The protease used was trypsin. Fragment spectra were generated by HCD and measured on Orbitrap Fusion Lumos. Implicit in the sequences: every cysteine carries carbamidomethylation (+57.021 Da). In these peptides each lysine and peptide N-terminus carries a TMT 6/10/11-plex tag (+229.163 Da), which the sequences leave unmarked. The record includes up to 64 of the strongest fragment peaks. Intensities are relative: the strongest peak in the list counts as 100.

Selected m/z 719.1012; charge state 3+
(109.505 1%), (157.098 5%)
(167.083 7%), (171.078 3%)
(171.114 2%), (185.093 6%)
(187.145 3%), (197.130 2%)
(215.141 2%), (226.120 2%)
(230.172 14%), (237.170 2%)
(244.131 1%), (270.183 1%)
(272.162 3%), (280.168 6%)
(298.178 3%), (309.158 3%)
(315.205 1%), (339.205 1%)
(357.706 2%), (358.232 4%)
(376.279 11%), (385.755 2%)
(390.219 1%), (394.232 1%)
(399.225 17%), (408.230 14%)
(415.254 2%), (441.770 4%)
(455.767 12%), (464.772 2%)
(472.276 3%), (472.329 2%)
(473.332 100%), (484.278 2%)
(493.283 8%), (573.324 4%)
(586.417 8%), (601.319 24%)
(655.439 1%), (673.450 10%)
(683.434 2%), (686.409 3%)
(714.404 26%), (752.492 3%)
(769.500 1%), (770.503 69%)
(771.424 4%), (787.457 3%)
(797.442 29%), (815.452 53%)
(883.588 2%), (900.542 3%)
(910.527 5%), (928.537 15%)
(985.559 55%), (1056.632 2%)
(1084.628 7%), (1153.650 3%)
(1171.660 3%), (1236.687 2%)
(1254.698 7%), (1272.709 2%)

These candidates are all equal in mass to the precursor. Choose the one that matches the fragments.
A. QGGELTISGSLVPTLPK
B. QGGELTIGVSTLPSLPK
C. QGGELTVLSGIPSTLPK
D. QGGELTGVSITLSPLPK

It is B, QGGELTIGVSTLPSLPK. b and y ions that find a matching peak: 13 for A, 19 for B, 11 for C and 15 for D.

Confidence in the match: very high
Fragment ions: y(1) 376.279 | y(2) 473.332 | y(2)++ 237.170 | y(3) 586.417 | y(4) 673.450 | y(5) 770.503 | y(5)++ 385.755 | y(6) 883.588 | b(1) 358.232 | b(2) 415.254 | b(3) 472.276 | b(4) 601.319 | b(5) 714.404 | b(6) 815.452 | b(7) 928.537 | b(8) 985.559 | b(9) 1084.628 | b(10) 1171.660 | b(11) 1272.709 | y(4)-H2O 655.439 | y(5)-H2O 752.492 | b(6)-H2O 797.442 | b(7)-H2O 910.527 | b(10)-H2O 1153.650 | b(11)-H2O 1254.698 | a(4) 573.324 | a(5) 686.409 | a(6) 787.457 | a(7) 900.542 | a(9) 1056.632 | int(GV) 157.098 | int(PS-H2O) 167.083 | int(IG) 171.114 | int(PS) 185.093 | int(LT-CO) 187.145 | int(LT-H2O) 197.130 | int(LT) 215.141 | int(GVS-H2O) 226.120 | int(GVS) 244.131 | int(IGV) 270.183 | int(TIG) 272.162 | int(LPS-H2O) 280.168 | int(LPS) 298.178 | int(STLP) 399.225 | intact tag 230.172